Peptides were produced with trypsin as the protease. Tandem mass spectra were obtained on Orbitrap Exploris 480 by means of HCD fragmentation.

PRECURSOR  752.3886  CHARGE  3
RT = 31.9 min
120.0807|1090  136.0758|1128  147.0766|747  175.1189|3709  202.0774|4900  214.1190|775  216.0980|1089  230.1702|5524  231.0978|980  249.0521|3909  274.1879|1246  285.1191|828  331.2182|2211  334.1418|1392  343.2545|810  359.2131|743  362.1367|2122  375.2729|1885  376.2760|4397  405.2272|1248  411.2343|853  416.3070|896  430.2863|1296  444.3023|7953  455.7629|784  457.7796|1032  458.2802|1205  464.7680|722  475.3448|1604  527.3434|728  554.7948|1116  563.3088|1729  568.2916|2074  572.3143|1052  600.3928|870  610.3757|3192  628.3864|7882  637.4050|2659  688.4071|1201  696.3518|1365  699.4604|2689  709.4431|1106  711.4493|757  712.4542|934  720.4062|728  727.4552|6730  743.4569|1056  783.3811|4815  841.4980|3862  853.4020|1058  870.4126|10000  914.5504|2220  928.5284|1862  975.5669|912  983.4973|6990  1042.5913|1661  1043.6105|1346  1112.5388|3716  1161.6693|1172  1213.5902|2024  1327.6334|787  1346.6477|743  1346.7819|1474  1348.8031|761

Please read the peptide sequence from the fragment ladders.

Precursor m/z 752.3886 at 3+ works out to 2254.144 Da neutral mass.

The y series goes from the C-terminus, and its starting value is water plus a proton (19.018):
y1 175.1189: +156.1011 = R
y2 274.1879: +99.0690 = V
y3 405.2272: +131.0393 = M
y4 568.2916: +163.0644 = Y
y5 696.3518: +128.0602 = Q
y6 783.3811: +87.0293 = S
y7 870.4126: +87.0315 = S
y8 983.4973: +113.0847 = L/I
y9 1112.5388: +129.0415 = E
y10 1213.5902: +101.0514 = T
y11 1327.6334: +114.0432 = N
Intact peptide (MH+) less the final y ion: 927.52 = a stretch of undetermined residues

b ions: N-terminus first, starting mass one proton (1.007):
b1 331.2182: +330.2109 = T with the terminal +229.16
b2 444.3023: +113.0841 = L/I
b4 628.3864: +184.0841 = a gap (could be P + S, in either order)
b5 727.4552: +99.0688 = V
b6 841.4980: +114.0428 = N
b7 928.5284: +87.0304 = S

Partial sequence: [TMT6plex]-TL[184.0841]VNSNTELSSQYMVR. L is written for L/I.

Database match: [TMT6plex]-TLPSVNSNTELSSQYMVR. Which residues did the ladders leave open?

184.0841 = PS (calculated 184.085)
The peptide's calculated mass is 2254.147 Da.

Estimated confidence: high
Ions assigned: 175.1189 y(1), 274.1879 y(2), 405.2272 y(3), 568.2916 y(4), 696.3518 y(5), 783.3811 y(6), 870.4126 y(7), 983.4973 y(8), 1112.5388 y(9), 1213.5902 y(10), 1327.6334 y(11), 331.2182 b(1), 444.3023 b(2), 628.3864 b(4), 727.4552 b(5), 841.4980 b(6), 928.5284 b(7), 610.3757 b(4)-18, 709.4431 b(5)-18, 416.3070 a(2), 600.3928 a(4), 699.4604 a(5), 214.1190 internal-VN, 216.0980 internal-NT, 231.0978 internal-TE, 136.0758 Y immonium, 230.1702 tag ion